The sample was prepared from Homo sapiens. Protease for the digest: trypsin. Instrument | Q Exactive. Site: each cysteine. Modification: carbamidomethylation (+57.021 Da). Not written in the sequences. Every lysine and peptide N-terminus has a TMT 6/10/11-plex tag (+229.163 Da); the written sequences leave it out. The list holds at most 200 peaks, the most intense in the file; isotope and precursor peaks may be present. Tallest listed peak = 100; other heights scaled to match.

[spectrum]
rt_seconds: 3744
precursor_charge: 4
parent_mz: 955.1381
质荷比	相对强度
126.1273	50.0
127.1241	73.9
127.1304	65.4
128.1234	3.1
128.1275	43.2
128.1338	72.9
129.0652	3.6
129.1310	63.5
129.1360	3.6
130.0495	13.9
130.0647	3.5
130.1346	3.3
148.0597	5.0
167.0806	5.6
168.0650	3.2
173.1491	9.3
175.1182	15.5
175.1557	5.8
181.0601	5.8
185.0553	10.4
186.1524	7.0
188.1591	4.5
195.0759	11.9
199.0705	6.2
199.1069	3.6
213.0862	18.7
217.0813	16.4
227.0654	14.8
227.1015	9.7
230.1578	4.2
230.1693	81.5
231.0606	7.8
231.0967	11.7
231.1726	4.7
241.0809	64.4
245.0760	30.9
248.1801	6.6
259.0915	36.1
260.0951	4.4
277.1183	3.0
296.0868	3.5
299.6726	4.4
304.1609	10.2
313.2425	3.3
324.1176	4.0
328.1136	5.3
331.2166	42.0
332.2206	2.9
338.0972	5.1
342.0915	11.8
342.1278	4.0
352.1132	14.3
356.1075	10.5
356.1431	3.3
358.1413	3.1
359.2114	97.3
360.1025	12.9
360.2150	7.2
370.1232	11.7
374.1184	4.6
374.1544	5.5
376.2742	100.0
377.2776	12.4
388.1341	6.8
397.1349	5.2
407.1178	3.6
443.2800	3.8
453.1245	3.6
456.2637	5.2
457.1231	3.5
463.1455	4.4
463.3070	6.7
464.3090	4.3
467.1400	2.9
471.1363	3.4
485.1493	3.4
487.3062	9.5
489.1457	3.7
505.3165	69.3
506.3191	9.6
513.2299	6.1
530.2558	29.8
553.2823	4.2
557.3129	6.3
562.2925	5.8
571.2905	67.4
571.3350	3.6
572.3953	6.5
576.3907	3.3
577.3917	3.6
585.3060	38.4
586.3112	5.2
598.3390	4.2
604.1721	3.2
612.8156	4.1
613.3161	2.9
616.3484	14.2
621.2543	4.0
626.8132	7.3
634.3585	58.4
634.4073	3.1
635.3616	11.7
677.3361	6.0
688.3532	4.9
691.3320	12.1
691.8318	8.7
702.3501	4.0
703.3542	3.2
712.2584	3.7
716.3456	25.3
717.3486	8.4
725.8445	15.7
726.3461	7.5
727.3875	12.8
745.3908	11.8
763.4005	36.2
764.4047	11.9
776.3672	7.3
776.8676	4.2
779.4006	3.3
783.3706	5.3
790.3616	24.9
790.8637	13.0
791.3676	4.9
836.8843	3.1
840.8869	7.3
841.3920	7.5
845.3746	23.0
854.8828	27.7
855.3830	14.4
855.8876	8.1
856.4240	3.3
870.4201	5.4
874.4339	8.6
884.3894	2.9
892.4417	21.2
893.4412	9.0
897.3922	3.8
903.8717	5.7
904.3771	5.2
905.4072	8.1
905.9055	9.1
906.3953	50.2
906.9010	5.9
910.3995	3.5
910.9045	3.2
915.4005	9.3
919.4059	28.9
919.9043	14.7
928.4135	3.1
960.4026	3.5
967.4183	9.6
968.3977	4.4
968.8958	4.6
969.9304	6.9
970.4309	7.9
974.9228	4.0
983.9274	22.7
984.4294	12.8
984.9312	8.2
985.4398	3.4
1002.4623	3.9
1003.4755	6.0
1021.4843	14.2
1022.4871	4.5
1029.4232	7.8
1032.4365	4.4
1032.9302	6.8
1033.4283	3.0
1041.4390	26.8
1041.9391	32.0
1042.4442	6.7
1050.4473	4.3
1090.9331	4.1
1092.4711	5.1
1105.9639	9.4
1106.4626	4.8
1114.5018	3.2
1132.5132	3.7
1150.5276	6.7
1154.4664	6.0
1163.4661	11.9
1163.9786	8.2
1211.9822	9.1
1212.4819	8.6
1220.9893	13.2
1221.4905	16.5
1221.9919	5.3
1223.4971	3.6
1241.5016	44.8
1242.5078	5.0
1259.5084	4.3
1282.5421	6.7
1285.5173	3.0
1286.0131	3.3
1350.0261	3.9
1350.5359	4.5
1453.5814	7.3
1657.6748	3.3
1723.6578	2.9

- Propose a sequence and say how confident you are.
  EPEMPGPREES[Phospho]EEEEDEDDEEEEEEEK [very high]

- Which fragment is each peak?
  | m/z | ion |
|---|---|
| 126.1273 | reporter ion |
| 127.1241 | reporter ion |
| 127.1304 | reporter ion |
| 128.1234 | reporter ion |
| 128.1275 | reporter ion |
| 128.1338 | reporter ion |
| 129.1310 | reporter ion |
| 129.1360 | reporter ion |
| 130.1346 | reporter ion |
| 199.1069 | PE-CO internal |
| 217.0813 | ED-CO internal |
| 227.0654 | ED-H2O internal |
| 227.1015 | PE internal |
| 230.1693 | cleaved tag |
| 231.0606 | DD internal |
| 231.0967 | EE-CO internal |
| 231.1726 | cleaved tag M+1 |
| 241.0809 | EE-H2O internal |
| 245.0760 | ED internal |
| 259.0915 | EE internal |
| 260.0951 | EE internal M+1 |
| 331.2166 | a1 |
| 332.2206 | a1 M+1 |
| 342.0915 | DED-H2O internal |
| 356.1075 | EED-H2O internal |
| 358.1413 | PEM internal |
| 359.2114 | b1 |
| 360.1025 | DED internal |
| 360.2150 | b1 M+1 |
| 370.1232 | EEE-H2O internal |
| 374.1184 | EED internal |
| 376.2742 | y1 |
| 377.2776 | y1 M+1 |
| 388.1341 | EEE internal |
| 456.2637 | b2 |
| 487.3062 | y2-H2O |
| 489.1457 | EDED internal |
| 505.3165 | y2 |
| 506.3191 | y2 M+1 |
| 553.2823 | b8-H2O++ |
| 557.3129 | a3 |
| 562.2925 | b8++ |
| 585.3060 | b3 |
| 586.3112 | b3 M+1 |
| 616.3484 | y3-H2O |
| 626.8132 | b9++ |
| 634.3585 | y3 |
| 635.3616 | y3 M+1 |
| 688.3532 | a4 |
| 691.3320 | b10++ |
| 691.8318 | b10++ M+1 |
| 716.3456 | b4 |
| 717.3486 | b4 M+1 |
| 725.8445 | b11-H3PO4++ |
| 726.3461 | b11-H3PO4++ M+1 |
| 745.3908 | y4-H2O |
| 763.4005 | y4 |
| 764.4047 | y4 M+1 |
| 790.3616 | b12-H3PO4++ |
| 790.8637 | b12-H3PO4++ M+1 |
| 791.3676 | b12-H3PO4++ M+2 |
| 854.8828 | b13-H3PO4++ |
| 855.3830 | b13-H3PO4++ M+1 |
| 855.8876 | b13-H3PO4++ M+2 |
| 870.4201 | b6 |
| 874.4339 | y5-H2O |
| 892.4417 | y5 |
| 893.4412 | y5 M+1 |
| 903.8717 | b13++ |
| 904.3771 | b13++ M+1 |
| 919.4059 | b14-H3PO4++ |
| 919.9043 | b14-H3PO4++ M+1 |
| 968.3977 | b14++ |
| 968.8958 | b14++ M+1 |
| 983.9274 | b15-H3PO4++ |
| 984.4294 | b15-H3PO4++ M+1 |
| 984.9312 | b15-H3PO4++ M+2 |
| 985.4398 | b15-H3PO4++ M+3 |
| 1003.4755 | y6-H2O |
| 1021.4843 | y6 |
| 1022.4871 | y6 M+1 |
| 1041.4390 | b16-H3PO4++ |
| 1041.9391 | b16-H3PO4++ M+1 |
| 1042.4442 | b16-H3PO4++ M+2 |
| 1105.9639 | b17-H3PO4++ |
| 1106.4626 | b17-H3PO4++ M+1 |
| 1132.5132 | y7-H2O |
| 1150.5276 | y7 |
| 1163.4661 | b18-H3PO4++ |
| 1220.9893 | b19-H3PO4++ |
| 1221.4905 | b19-H3PO4++ M+1 |
| 1221.9919 | b19-H3PO4++ M+2 |
| 1285.5173 | b20-H3PO4++ |
| 1286.0131 | b20-H3PO4++ M+1 |
| 1350.0261 | b21-H3PO4++ |
| 1350.5359 | b21-H3PO4++ M+1 |

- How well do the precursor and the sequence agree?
  Theoretical m/z 955.1356; mass error +2.6 ppm.